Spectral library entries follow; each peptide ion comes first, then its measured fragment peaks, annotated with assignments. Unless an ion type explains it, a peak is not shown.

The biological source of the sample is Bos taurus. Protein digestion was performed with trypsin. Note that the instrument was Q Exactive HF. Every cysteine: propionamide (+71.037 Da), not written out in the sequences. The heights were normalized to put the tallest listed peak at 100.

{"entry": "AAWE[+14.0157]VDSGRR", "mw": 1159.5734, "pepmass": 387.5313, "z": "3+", "data": [[112.087, 5, "imm(R-NH3)"], [115.087, 73, "a2"], [143.081, 38, "b2"], [159.091, 68, "imm(W)"], [175.118, 27, "y1"], [238.140, 65, "y4++"], [258.125, 9, "int AW"], [295.653, 6, "y5++"], [302.150, 11, "int WE[+14.0157]-CO"], [330.144, 12, "int WE[+14.0157]"], [345.188, 28, "y6++"], [407.711, 16, "y7-H2O++"], [416.716, 100, "y7++"], [458.247, 7, "y4-NH3"], [475.276, 14, "y4"], [501.243, 12, "y8-NH3++"], [509.756, 99, "y8++"], [545.274, 30, "y9++"], [573.274, 7, "y5-NH3"], [590.300, 5, "y5"], [672.342, 10, "y6-NH3"], [689.367, 5, "y6"]]}
ID confidence: 90%

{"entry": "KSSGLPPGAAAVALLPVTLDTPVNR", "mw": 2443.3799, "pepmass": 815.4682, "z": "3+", "data": [[169.133, 9, "int PV-CO"], [171.113, 5, "int GL"], [175.119, 9, "y1"], [197.128, 8, "int PV"], [280.163, 5, "int PVT-H2O"], [298.176, 10, "int PVT"], [394.208, 5, "int PPGAA"], [433.736, 7, "b10++"], [469.258, 15, "b11++"], [473.270, 17, "b5"], [485.280, 11, "y4"], [518.792, 17, "b12++"], [554.310, 21, "b13++"], [556.305, 8, "y10++"], [586.330, 24, "y5"], [610.854, 7, "b14++"], [701.357, 13, "y6"], [866.469, 6, "b10"], [915.493, 22, "y8"], [937.499, 11, "b11"], [1094.593, 9, "y10-NH3"], [1107.610, 13, "b13"], [1111.606, 100, "y10"], [1220.692, 7, "b14"], [1333.775, 10, "b15"]]}
ID confidence: 99%